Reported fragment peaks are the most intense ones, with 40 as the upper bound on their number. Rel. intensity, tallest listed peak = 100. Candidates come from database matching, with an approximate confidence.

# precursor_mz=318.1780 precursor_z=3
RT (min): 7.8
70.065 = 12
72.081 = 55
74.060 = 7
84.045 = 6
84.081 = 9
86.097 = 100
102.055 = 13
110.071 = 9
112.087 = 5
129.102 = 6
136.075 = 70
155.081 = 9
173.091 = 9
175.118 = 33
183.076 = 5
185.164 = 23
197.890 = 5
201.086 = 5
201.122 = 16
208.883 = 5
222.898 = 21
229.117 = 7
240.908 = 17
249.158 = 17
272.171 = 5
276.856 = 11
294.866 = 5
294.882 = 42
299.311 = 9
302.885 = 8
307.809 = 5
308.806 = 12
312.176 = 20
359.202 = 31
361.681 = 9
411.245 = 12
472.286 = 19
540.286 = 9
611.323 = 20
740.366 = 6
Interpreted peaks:
175.118  y1
312.176  y2
411.245  y3
540.286  y4
611.323  y5
740.366  y6
361.681  y6-H2O(2+)
185.164  a2
173.091  EA-CO internal
183.076  EA-H2O internal
201.086  EA internal
201.122  VE-CO internal
229.117  VE internal
72.081  imm V
84.045  imm E-H2O
86.097  imm L/I
102.055  imm E
110.071  imm H
112.087  imm R-NH3
Call: LVEAEVHR
Posterior probability: 99%
Chemical formula: C41H69N13O13
Theoretical neutral mass: 951.5138 Da
Cleavages seen: 6 of 7
Source protein: 5'-AMP-activated protein kinase subunit gamma-1 (Prkag1, O54950)
Position in protein: 291-298
Protein's organism: Mus musculus

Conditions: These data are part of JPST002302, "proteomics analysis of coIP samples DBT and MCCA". Sampled organism(s): Mus musculus. Sample details: treatment: anti-DBT antibody pull-down. The protein sample was treated with trypsin for digestion. Acquisition: HCD on Q Exactive.